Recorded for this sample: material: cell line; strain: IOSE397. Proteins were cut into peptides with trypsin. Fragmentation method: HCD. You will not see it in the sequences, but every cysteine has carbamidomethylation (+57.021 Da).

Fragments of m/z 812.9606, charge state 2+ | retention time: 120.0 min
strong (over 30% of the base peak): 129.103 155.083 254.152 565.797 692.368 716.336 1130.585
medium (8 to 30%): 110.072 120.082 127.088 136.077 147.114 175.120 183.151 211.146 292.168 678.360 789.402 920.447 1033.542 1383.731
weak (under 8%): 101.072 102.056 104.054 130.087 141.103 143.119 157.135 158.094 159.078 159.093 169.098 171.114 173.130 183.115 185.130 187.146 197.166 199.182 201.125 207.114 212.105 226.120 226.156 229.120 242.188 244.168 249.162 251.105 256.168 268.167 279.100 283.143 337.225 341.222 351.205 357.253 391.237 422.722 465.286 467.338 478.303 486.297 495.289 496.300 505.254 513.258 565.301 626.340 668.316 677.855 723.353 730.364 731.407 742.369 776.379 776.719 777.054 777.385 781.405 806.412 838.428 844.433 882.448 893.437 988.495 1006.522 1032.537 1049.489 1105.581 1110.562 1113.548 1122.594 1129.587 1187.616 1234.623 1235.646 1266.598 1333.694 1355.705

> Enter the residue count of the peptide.
The peptide is 14 residues long.

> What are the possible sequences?
KIPGVPIMYISNHR
How sure: almost certain

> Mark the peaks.
175.120: y1+ | 513.258: y4+ | 626.340: y5+ | 789.402: y6+ | 920.447: y7+ | 1033.542: y8+ | 1130.585: y9+ | 565.797: y9++ | 1383.731: y12+ | 692.368: y12++ | 242.188: b2+ | 158.094: y1-NH3+ | 478.303: b5-NH3+ | 254.152: int PGV | 268.167: int IPG | 351.205: int PGVP | 505.254: int PIMY | 104.054: imm. M | 110.072: imm. H | 136.077: imm. Y

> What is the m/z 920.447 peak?
The ion observed at m/z 920.447 is y7+. It represents the last 7 residues (MYISNHR), charge 1+.

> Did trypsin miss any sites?
After K1; 1 in total.

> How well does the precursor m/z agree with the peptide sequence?
Computed m/z 812.9532, giving +9.1 ppm error.

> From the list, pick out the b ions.
b2.